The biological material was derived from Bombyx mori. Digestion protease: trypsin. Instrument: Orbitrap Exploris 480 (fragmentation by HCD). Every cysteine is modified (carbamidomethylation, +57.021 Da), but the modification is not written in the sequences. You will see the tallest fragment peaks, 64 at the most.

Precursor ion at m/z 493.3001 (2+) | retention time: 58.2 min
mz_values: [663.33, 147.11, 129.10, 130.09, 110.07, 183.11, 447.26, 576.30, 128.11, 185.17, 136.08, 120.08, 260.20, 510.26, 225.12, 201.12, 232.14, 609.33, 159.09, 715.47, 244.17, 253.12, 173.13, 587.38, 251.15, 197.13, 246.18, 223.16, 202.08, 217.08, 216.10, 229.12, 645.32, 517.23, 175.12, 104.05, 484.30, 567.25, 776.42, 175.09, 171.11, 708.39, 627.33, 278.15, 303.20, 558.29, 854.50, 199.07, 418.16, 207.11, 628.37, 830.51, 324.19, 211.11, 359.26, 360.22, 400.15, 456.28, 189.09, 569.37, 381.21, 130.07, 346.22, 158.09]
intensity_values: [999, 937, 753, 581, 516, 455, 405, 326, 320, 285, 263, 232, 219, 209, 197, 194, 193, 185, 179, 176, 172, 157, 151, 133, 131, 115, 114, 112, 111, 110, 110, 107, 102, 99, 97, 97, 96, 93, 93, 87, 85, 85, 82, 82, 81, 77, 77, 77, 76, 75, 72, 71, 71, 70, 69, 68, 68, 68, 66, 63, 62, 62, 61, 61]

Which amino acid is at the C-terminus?
K, that is, lysine.

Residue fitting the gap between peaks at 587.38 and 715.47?
The gap is 128.09, which matches lysine (K), residue mass 128.09.

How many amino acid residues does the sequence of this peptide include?
Residue count: 8.

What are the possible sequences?
1) [Acetyl]-LDKEVVIK | good

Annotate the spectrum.
128.11 = a(1), 129.10 = y(1)-H2O, 130.09 = y(1)-NH3, 147.11 = y(1), 253.12 = b(2)-H2O, 260.20 = y(2), 359.26 = y(3), 381.21 = b(3)-H2O, 456.28 = internal-KEVV, 484.30 = p-H2O^2, 510.26 = b(4)-H2O, 569.37 = y(5)-H2O, 587.38 = y(5), 609.33 = b(5)-H2O, 627.33 = b(5), 708.39 = b(6)-H2O, 715.47 = y(6), 830.51 = y(7)

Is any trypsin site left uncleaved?
The sequence shows 1: after K3.

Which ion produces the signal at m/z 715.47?
The peak at m/z 715.47 belongs to y(6), i.e. the last 6 residues (KEVVIK), charge 1+.

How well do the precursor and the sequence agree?
Against the calculated m/z of 493.3001, the error is +0.1 ppm.

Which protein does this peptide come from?
Apolipophorins (A0A8R2AHC4), residues 2218 to 2225; it is shared, with other genes numbering 2.